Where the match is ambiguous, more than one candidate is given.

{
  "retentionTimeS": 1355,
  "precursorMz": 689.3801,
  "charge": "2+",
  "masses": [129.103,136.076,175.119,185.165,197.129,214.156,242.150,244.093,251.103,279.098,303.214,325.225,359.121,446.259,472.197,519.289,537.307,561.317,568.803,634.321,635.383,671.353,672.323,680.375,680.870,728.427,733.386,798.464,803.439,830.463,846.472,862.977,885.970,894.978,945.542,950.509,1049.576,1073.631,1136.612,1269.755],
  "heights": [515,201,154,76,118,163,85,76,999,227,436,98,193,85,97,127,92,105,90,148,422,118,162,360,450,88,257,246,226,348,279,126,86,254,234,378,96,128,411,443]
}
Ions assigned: 175.12 = y(1), 561.32 = y(5), 803.44 = y(7), 950.51 = y(8), 1049.58 = y(9), 1136.61 = y(10), 568.80 = y(10)^2, 242.15 = b(2), 214.16 = a(2), 680.38 = parent-18^2, 680.87 = parent-17^2
Proposed sequence: QLSVFLENKSGR (0.99)
Modified residues: none; Calculated mass: 1376.7412 Da; Bonds covered: 6 of 11; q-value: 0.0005; From protein: Acetohydroxyacid synthase small subunit Related (MMP0716, Q6LZB3); Residues the ladder does not order: Q1-L2, L6-E7, N8-G11
Another precursor seems to contribute: DYEGM(+15.99)SVPVKVIVDTDKR/3 at m/z 689.69, with 279.10 = b(2), 303.21 = y(2), 519.29 = y(4), 634.32 = y(5), 733.39 = y(6), 846.47 = y(7), 945.54 = y(8), 1073.63 = y(9), 1269.76 = y(11)

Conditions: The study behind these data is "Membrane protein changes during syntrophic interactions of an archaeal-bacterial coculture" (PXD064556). Species in the dataset: Nitratidesulfovibrio vulgaris str. Hildenborough and Methanococcus maripaludis S2. The sample: treatment: monoculture; material: whole cells; medium: CCMA medium, anaerobic, 37 °C; time: stationary phase. The protease used was trypsin. The spectra come from Orbitrap Exploris 480, and fragmentation was by HCD.